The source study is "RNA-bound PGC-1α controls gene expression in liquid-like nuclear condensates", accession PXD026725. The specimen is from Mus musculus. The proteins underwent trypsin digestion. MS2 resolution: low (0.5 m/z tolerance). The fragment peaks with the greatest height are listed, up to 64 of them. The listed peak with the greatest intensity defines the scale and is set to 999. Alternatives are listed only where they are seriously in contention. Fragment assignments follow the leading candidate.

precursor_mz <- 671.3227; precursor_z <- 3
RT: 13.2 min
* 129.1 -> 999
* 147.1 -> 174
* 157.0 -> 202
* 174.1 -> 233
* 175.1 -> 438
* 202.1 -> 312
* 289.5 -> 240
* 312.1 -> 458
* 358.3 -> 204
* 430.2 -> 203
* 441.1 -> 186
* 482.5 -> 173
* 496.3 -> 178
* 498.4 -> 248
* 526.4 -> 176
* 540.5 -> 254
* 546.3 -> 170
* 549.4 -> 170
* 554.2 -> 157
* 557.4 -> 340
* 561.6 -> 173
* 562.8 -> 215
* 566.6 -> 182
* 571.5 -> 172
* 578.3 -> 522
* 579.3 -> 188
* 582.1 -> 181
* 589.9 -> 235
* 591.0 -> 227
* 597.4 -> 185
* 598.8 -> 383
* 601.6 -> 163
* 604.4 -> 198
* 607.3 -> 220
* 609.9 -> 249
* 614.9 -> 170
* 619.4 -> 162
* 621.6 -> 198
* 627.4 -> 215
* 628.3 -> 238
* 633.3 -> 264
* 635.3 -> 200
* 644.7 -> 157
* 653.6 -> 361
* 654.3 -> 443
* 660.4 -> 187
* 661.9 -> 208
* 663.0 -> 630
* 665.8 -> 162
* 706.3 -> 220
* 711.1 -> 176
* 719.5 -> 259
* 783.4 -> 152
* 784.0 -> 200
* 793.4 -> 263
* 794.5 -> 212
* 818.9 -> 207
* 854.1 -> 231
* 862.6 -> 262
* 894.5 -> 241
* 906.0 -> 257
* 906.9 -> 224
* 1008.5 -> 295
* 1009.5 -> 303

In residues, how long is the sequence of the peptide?
Number of residues: 18.

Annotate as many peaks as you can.
175.1: y1, 312.1: y2, 441.1: y3, 578.3: y4, 706.3: y5, 793.4: y6, 894.5: y7, 1008.5: y8, 561.6: y9(2+), 661.9: y11(2+), 719.5: y12(2+), 783.4: y13(2+), 818.9: y14(2+), 862.6: y15(2+), 906.0: y16(2+), 202.1: b2, 174.1: a2, 579.3: y4 isotope

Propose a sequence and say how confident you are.
NSSSAKDNSINTSKHEHR (high)